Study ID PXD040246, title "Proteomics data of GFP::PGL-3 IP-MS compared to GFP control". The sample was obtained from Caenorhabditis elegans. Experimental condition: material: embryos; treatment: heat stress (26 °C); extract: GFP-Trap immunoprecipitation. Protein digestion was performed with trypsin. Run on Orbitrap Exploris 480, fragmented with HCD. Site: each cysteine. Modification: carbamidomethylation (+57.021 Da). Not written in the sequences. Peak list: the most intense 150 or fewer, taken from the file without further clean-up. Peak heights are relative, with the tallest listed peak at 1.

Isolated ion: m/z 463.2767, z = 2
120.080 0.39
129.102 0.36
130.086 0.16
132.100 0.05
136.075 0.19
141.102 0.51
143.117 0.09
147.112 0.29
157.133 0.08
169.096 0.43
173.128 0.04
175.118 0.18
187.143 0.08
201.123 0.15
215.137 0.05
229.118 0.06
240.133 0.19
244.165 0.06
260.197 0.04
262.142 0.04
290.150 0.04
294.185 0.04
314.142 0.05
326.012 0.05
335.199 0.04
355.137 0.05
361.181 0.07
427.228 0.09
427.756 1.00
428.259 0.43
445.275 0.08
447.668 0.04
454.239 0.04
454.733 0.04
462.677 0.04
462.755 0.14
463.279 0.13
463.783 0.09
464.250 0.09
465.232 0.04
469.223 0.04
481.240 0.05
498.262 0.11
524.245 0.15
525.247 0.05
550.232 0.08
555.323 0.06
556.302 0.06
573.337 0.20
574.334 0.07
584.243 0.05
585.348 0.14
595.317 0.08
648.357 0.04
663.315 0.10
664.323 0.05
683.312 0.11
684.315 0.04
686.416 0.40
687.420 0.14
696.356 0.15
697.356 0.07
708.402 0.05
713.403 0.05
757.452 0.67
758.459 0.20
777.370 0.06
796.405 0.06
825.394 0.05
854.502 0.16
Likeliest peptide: APAIQNAIK
Estimated confidence: almost certain
Mods: none | Chemical formula: C41H72N12O12 | Monoisotopic mass: 924.5393 Da | Precursor mass error: -0.5 ppm | Bonds covered: 8 of 8 | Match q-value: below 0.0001 | From protein: SET domain-containing protein 3 (set-3, P34318)
Identified fragments: 129.102 [y1-H2O], 130.086 [y1-NH3], 141.102 [a2], 147.112 [y1], 169.096 [b2], 240.133 [b3], 260.197 [y2], 314.142 [internal QNA], 335.199 [y6-NH3++], 427.228 [internal AIQN], 427.756 [y8++], 428.259 [y8++ M+1], 445.275 [y4], 556.302 [y5-NH3], 573.337 [y5], 595.317 [b6], 686.416 [y6], 687.420 [y6 M+1], 757.452 [y7], 758.459 [y7 M+1], 854.502 [y8]